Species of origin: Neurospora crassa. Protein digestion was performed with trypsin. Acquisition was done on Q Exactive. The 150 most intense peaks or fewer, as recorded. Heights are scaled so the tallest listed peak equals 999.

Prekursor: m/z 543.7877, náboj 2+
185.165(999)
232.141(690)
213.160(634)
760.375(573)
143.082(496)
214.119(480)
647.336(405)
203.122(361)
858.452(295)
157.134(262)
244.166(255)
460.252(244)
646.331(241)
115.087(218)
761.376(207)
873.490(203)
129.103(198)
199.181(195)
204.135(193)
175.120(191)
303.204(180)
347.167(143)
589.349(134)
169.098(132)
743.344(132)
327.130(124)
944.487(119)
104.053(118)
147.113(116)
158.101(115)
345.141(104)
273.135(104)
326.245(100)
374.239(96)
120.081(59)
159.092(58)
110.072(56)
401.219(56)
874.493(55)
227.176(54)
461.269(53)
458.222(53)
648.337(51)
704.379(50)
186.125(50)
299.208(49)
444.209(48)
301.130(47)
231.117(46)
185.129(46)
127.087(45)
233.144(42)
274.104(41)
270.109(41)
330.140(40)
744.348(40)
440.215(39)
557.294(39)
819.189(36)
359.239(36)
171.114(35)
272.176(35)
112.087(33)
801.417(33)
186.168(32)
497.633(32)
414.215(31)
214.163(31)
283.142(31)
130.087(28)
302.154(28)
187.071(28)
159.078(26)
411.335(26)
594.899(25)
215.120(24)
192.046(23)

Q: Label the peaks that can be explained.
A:
112.087 immonium R-NH3
115.087 a2
143.082 b2
159.092 immonium W
175.120 y1
186.125 a3
214.119 b3
215.120 b3 isotope
232.141 y2
233.144 y2 isotope
330.140 y3-NH3
347.167 y3
414.215 int. INW
460.252 y4
646.331 y5
743.344 y6-NH3
744.348 y6-NH3 isotope
760.375 y6
761.376 y6 isotope

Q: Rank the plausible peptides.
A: AAAINWIDGR
P(correct): 0.99
Close rivals: none found

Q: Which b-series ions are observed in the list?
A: b2 and b3.

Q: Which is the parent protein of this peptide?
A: 3-hydroxy-3-methylglutaryl coenzyme A reductase (NCU00712, Q7SET4), residues 963 to 972.

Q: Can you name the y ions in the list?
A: y1, y2, y3, y4, y5 and y6.

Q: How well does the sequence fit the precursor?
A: The deviation from the calculated m/z of 543.7882 is -0.9 ppm.